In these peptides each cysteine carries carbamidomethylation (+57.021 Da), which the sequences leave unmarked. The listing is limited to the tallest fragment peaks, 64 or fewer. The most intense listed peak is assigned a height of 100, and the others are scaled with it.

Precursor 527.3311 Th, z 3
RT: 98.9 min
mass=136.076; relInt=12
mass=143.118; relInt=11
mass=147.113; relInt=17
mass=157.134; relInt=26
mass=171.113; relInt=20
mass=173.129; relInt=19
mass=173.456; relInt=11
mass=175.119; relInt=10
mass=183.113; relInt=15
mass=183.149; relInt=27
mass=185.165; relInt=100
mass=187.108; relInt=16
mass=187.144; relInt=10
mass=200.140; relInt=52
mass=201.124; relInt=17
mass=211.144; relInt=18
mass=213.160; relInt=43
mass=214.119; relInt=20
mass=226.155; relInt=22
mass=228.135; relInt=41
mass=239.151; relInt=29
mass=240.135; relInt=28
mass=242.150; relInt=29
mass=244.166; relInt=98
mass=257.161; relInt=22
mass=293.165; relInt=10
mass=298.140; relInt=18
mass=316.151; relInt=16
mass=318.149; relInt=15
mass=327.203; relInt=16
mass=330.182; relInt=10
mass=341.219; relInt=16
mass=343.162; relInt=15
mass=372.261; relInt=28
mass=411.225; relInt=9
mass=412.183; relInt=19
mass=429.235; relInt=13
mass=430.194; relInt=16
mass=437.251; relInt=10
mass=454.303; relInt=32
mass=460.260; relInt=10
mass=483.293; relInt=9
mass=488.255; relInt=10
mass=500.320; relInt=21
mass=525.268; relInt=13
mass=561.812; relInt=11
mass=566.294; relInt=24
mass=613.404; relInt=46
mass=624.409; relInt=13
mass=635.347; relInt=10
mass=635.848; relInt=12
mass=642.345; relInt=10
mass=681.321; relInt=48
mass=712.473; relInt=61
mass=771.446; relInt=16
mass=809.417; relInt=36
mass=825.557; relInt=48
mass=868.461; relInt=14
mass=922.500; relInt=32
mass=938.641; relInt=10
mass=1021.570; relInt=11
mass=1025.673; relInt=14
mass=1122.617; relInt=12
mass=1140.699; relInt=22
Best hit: IVNLDSIIVIQKPK, probability 0.99
PTMs: none
Calculated monoisotopic mass: 1578.9709 Da
Bonds covered: 12 of 13
From protein: 2-C-methyl-D-erythritol 2,4-cyclodiphosphate synthase (ispF, D5RFR2)
Residues: 92-105
Organism: Fusobacterium nucleatum
Observed mass: 1578.971 Da
Order taken from the database: I1-V2
Annotation:
- y1, 147.11
- y2, 244.17
- y3, 372.26
- y4, 500.32
- y5, 613.40
- y6, 712.47
- y7, 825.56
- y8, 938.64
- y9, 1025.67
- y10, 1140.70
- b2, 213.16
- b3, 327.20
- b6, 642.35
- y2-H2O, 226.16
- y4-NH3, 483.29
- y4-NH3++, 242.15
- a2, 185.17
- internal LDS-H2O, 298.14
- internal LDS, 316.15
- internal VIQ, 341.22
- internal NLD, 343.16
- internal LDSI, 429.24
- internal NLDS, 430.19
- internal IVIQ, 454.30
Probably mixed in: TPLFTVLKDEYVR, 3+, precursor 527.63. Ions: y1 175.12, y3 437.25, y4 566.29, y5 681.32, y6 809.42, y7 922.50, y8 1021.57, y9 1122.62

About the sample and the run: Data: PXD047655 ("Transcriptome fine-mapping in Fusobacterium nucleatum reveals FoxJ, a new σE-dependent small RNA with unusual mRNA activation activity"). Species of origin: Fusobacterium nucleatum subsp. nucleatum ATCC 23726. Gel band excision with in-gel trypsin digestion, or reduction/alkylation, acetone precipitation, Lys-C/trypsin digestion of total protein; nanoLC-MS/MS on Orbitrap Fusion ETD with EASY-nLC 1000; MaxQuant label-free quantification. Proteins were proteolysed with trypsin. Instrument: Orbitrap Fusion (fragmentation by HCD).